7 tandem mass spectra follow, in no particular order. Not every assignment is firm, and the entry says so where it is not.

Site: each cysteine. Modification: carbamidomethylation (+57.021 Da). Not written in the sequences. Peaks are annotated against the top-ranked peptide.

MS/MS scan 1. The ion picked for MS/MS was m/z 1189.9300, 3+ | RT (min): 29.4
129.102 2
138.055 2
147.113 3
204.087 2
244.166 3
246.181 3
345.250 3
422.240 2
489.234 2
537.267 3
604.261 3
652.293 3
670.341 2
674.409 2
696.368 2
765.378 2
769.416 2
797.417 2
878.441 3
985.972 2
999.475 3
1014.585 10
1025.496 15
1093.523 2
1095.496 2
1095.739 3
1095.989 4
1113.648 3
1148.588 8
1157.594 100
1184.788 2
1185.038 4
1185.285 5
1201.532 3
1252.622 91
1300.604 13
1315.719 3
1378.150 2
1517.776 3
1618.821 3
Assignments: 1157.594 -> y23²⁺ | 1014.585 -> y10 | 1148.588 -> y23-H2O²⁺ | 1113.648 -> y11 | 246.181 -> y2 | 1618.821 -> y16 | 1315.719 -> y13 | 147.113 -> y1 | 878.441 -> y17²⁺ | 345.250 -> y3 | 1517.776 -> y15 | 674.409 -> y6 | 129.102 -> y1-H2O
Peptide call: TQGEDQYYLRVTTVASHTSDSDVPSGVTEVVVK (confidence 90%)

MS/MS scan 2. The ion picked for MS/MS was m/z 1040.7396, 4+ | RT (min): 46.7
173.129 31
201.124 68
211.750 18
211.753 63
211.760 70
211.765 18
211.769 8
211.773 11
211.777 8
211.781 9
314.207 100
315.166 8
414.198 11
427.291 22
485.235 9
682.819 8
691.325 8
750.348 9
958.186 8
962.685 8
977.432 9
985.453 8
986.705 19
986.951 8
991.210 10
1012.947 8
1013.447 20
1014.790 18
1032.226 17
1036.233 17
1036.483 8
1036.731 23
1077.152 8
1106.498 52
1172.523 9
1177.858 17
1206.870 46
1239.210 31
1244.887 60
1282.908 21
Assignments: 314.207 -> b3 | 201.124 -> b2 | 1244.887 -> y36³⁺ | 1206.870 -> y35³⁺ | 173.129 -> a2 | 1036.731 -> parent-NH3⁴⁺+2i | 427.291 -> b4 | 1013.447 -> y20²⁺+i | 1177.858 -> y34³⁺ | 1036.233 -> parent-NH3⁴⁺ | 977.432 -> y19²⁺ | 985.453 -> y28³⁺ | 682.819 -> y13-NH3²⁺ | 1036.483 -> parent-NH3⁴⁺+i | 1077.152 -> y31³⁺ | 315.166 -> internal LNS | 1012.947 -> y20²⁺ | 691.325 -> y13²⁺
Peptide call: SLLLNSSQSSTSEETVLRSDAPDSTGDQPGLHQDNSSNGK with an M+1 precursor (confidence 85%); anything else (confidence 15%)

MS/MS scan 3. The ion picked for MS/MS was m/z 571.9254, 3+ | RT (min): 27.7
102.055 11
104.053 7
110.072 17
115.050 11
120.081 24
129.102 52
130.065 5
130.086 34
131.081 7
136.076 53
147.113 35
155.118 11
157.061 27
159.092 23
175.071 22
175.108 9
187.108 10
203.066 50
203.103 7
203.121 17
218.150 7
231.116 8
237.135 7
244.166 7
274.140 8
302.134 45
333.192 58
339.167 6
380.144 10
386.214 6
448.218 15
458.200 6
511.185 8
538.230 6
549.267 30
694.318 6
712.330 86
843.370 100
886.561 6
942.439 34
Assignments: 843.370 -> y6 | 712.330 -> y5 | 333.192 -> y2 | 136.076 -> Imm-Y | 129.102 -> y1-H2O | 203.066 -> internal SD | 302.134 -> internal SDV | 147.113 -> y1 | 130.086 -> y1-NH3 | 942.439 -> y7 | 549.267 -> y4 | 159.092 -> Imm-W | 175.071 -> internal SD-CO | 203.121 -> internal VM-CO | 448.218 -> y3 | 380.144 -> internal YTD | 511.185 -> internal MYTD | 231.116 -> internal VM | 104.053 -> Imm-M | 694.318 -> y5-H2O
Peptide call: (carb)-CIPRSDVMYTDWK (confidence 99%)

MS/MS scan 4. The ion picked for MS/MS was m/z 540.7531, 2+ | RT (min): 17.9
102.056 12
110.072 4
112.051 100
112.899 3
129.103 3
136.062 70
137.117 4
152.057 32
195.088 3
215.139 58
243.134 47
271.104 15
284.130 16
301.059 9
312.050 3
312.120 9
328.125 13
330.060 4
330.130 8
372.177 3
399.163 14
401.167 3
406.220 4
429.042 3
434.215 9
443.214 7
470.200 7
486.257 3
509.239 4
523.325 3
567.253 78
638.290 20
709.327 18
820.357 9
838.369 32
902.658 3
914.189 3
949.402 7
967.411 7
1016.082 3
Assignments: 567.253 -> y6 | 215.139 -> a2 | 243.134 -> b2 | 838.369 -> y9 | 638.290 -> y7 | 709.327 -> y8 | 284.130 -> y6²⁺ | 271.104 -> y2 | 399.163 -> y4 | 328.125 -> y3 | 102.056 -> Imm-E | 434.215 -> internal PAAGH | 312.120 -> internal EEA-H2O | 820.357 -> y9-H2O | 330.130 -> internal EEA | 443.214 -> b4 | 967.411 -> y10 | 949.402 -> y10-H2O | 470.200 -> y5 | 110.072 -> Imm-H | 372.177 -> b3 | 401.167 -> internal EEAA | 195.088 -> internal GH
Peptide call: LEEAAPAAGHD (confidence 99%)

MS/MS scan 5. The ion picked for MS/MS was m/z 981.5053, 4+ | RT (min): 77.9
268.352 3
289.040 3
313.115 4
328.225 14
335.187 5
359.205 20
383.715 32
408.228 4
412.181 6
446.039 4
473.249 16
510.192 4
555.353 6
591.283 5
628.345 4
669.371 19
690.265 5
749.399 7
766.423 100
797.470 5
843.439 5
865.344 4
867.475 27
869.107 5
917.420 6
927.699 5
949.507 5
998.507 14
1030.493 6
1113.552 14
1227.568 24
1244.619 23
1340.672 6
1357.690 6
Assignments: 766.423 -> y7 | 383.715 -> y7²⁺ | 867.475 -> y8 | 1227.568 -> y11 | 1244.619 -> b11 | 359.205 -> y3 | 669.371 -> y6 | 473.249 -> y4 | 328.225 -> b3 | 998.507 -> y9 | 1113.552 -> y10 | 749.399 -> y7-NH3 | 1357.690 -> b12 | 1340.672 -> y12 | 555.353 -> b5 | 335.187 -> y6²⁺ | 408.228 -> internal PPVN
Peptide call: TLILNPDNSFEILVDQSVVNSGNLLNDMTPPVNPSR (confidence 90%)

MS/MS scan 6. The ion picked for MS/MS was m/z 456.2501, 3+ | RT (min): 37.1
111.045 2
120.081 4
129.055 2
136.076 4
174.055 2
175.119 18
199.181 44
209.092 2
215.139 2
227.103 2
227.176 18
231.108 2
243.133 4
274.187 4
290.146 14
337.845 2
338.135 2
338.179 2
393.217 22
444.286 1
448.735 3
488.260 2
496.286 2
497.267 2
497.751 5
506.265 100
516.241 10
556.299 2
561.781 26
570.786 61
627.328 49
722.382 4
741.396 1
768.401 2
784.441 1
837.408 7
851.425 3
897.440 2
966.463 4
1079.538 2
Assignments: 506.265 -> y8²⁺ | 570.786 -> y9²⁺ | 627.328 -> y10²⁺ | 199.181 -> a2 | 561.781 -> y9-H2O²⁺ | 393.217 -> y6²⁺ | 227.176 -> b2 | 175.119 -> y1 | 290.146 -> y2 | 516.241 -> y4 | 497.751 -> y8-NH3²⁺ | 722.382 -> internal PELRPE | 243.133 -> internal LE | 448.735 -> y7-H2O²⁺ | 338.179 -> y8³⁺+i | 337.845 -> y8³⁺ | 496.286 -> internal PELR | 768.401 -> y6-NH3 | 227.103 -> internal EP | 215.139 -> internal LE-CO | 897.440 -> y7-NH3 | 209.092 -> internal EP-H2O
Peptide call: LLEPELRPEDR (confidence 99%)

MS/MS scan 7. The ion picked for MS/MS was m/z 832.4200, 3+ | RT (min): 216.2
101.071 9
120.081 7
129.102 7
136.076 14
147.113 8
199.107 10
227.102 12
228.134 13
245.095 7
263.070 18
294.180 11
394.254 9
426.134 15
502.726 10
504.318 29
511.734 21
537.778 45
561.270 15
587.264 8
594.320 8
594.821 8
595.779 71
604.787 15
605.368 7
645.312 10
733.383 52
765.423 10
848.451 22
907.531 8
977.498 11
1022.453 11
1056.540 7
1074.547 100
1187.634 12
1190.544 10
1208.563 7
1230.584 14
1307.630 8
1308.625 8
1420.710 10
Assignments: 1074.547 -> y10 | 595.779 -> b10-H2O²⁺ | 537.778 -> y10²⁺ | 504.318 -> y4 | 848.451 -> y8 | 604.787 -> b10²⁺ | 136.076 -> Imm-Y | 228.134 -> internal QV | 1187.634 -> y11 | 227.102 -> internal PE | 294.180 -> y2 | 977.498 -> y9 | 1420.710 -> b12 | 1190.544 -> b10-H2O | 645.312 -> b11-H2O²⁺ | 199.107 -> internal TP | 101.071 -> Imm-Q | 594.821 -> y11²⁺+i | 147.113 -> y1 | 594.320 -> y11²⁺ | 1308.625 -> b11+i | 1307.630 -> b11 | 129.102 -> y1-H2O | 120.081 -> Imm-F | 1208.563 -> b10 | 605.368 -> y5 | 1056.540 -> y10-H2O
Peptide call: MNYSKNTQIQVLPEGGETPIFK with an M+1 precursor (confidence 45%); MN(deam)YSKNTQIQVLPEGGETPIFK (confidence 20%); MNYSKN(deam)TQIQVLPEGGETPIFK (confidence 10%); MNYSKNTQIQ(deam)VLPEGGETPIFK (confidence 5%); anything else (confidence 20%)

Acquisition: Sampled organism(s): Homo sapiens. The experiment used HCD for fragmentation.